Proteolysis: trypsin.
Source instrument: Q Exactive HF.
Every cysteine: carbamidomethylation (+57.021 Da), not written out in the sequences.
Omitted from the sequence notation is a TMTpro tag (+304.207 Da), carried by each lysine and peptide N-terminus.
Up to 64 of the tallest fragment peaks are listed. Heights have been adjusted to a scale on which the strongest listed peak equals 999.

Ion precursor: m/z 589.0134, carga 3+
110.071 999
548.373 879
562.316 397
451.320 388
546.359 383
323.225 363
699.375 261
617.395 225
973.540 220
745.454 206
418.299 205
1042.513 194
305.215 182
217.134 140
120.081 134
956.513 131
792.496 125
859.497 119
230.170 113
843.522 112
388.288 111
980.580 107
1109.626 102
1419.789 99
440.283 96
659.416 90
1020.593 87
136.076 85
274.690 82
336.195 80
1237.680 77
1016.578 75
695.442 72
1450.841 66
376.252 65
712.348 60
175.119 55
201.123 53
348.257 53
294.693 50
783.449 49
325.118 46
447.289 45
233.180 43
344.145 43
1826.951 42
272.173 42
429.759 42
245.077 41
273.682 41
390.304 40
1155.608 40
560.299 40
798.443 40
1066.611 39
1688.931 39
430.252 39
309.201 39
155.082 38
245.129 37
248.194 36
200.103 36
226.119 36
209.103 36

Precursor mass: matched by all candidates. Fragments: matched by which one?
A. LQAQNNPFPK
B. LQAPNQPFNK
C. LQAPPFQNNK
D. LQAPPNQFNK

Answer: A (LQAQNNPFPK).

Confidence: 0.99
Peak assignments: 120.081 [imm F] | 274.690 [y2^2] | 305.215 [intact tag] | 390.304 [a1] | 418.299 [b1] | 451.320 [y1] | 546.359 [b2] | 548.373 [y2] | 617.395 [b3] | 695.442 [y3] | 745.454 [b4] | 792.496 [y4] | 859.497 [b5] | 956.513 [b6-NH3] | 973.540 [b6]